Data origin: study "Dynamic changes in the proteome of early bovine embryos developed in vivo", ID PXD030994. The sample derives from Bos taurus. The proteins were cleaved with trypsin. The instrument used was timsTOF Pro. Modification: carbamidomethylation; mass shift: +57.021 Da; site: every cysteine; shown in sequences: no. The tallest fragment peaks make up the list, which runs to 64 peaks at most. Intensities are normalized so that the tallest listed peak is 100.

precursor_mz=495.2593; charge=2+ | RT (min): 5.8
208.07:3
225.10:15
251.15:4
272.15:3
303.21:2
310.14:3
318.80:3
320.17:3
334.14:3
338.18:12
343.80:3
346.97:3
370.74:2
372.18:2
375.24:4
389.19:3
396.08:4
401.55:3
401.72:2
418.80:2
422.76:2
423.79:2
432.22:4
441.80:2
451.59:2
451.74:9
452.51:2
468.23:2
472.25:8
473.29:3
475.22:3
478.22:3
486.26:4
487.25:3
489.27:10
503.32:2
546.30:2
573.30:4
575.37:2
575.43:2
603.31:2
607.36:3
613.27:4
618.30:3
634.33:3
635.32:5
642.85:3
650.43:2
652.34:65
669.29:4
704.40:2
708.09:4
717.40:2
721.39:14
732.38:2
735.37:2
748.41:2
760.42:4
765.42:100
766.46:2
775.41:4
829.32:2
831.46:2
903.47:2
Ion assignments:
765.42,y6
652.34,y5
338.18,b3
489.27,y4
451.74,y7(2+)
472.25,y4-17
635.32,y5-17
251.15,internal HL
478.22,internal YNTV
Best hit: SHLYNTVR (confidence 0.99)
PTMs: none
Chemical formula: C43H68N14O13
Precursor mass error: -5.0 ppm
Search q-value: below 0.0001
Observed mass: 988.504 Da
Residues whose order the peaks leave open: N5-R8